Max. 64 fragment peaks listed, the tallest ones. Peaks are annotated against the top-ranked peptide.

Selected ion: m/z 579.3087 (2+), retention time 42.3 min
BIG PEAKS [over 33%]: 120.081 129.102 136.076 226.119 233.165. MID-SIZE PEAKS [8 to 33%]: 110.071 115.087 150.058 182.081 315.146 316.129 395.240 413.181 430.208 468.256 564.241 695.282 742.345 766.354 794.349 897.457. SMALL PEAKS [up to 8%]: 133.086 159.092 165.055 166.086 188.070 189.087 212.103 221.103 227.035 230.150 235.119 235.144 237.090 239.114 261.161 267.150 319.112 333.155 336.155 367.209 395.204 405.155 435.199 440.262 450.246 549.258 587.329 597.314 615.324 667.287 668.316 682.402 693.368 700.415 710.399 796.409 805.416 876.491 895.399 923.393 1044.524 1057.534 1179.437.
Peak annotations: 333.155 -> y2 +QW; 430.208 -> y3 +P; 668.316 -> y5 +TH; 796.409 -> y6 +K; 897.457 -> y7 +T; 1044.524 -> y8 +F; 261.161 -> b2 +LF; 315.146 -> y2-H2O; 316.129 -> y2-NH3; 413.181 -> y3-NH3; 549.258 -> y4-H2O; 710.399 -> b6-H2O; 468.256 -> b8-H2O++; 233.165 -> a2; 221.103 -> internal TH-H2O; 226.119 -> internal PQ; 230.150 -> internal TK; 235.119 -> internal HP; 239.114 -> internal TH; 367.209 -> internal KTH; 110.071 -> imm(H); 120.081 -> imm(F); 159.092 -> imm(W)
First choice: LFTKTHPQW 0.99
Calculated mass: 1156.6029 Da; Explained intensity: 51%; Bonds covered: 6 of 8; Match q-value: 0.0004; From protein: Very-long-chain enoyl-CoA reductase (TECR, Q9NZ01); Position in protein: 35-43
Probably mixed in: RYDEMVESM (2+, m/z 580.24): 150.058 -> y1; 237.090 -> y2; 435.199 -> b3; 564.241 -> b4; 695.282 -> b5; 794.349 -> b6; 923.393 -> b7

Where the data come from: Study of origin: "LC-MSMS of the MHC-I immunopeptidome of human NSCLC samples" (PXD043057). The sample comes from Homo sapiens. Undigested sample; no protease applied. Instrument used: orbitrap.